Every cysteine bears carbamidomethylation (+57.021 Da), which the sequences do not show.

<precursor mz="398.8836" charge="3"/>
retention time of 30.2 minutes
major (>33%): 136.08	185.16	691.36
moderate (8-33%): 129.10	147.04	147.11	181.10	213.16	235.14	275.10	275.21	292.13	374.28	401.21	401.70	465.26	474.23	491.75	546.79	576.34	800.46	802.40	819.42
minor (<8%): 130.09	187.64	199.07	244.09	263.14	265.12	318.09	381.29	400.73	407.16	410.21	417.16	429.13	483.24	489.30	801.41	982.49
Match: LVYQDSDVKK
Probability: 0.99
Mods: none | Monoisotopic mass: 1193.6292 Da | Error: -0.2 ppm | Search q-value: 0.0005 | Neutral mass: 1193.629 Da | Stretches of unproven order: L1-V2
What each peak is: 129.10 y1-H2O, 130.09 y1-NH3, 136.08 imm(Y), 147.11 y1, 185.16 a2, 187.64 y3 2+, 213.16 b2, 235.14 int. VY-CO, 244.09 int. QD, 263.14 int. VY, 275.21 y2, 292.13 int. YQ, 318.09 int. DSD, 374.28 y3, 401.21 y7-H2O 2+, 401.70 y7-NH3 2+, 407.16 int. YQD, 410.21 y7 2+, 417.16 int. DSDV, 483.24 y8-NH3 2+, 489.30 y4, 491.75 y8 2+, 576.34 y5, 691.36 y6, 801.41 y7-H2O, 802.40 y7-NH3, 819.42 y7, 982.49 y8

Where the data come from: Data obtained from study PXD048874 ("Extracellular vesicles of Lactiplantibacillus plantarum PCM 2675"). Experimental condition: organism: Lactiplantibacillus plantarum; strain: PCM 2675; material: extracellular vesicles; medium: MRS agar. The sample was digested using trypsin. Measured on Q Exactive HF.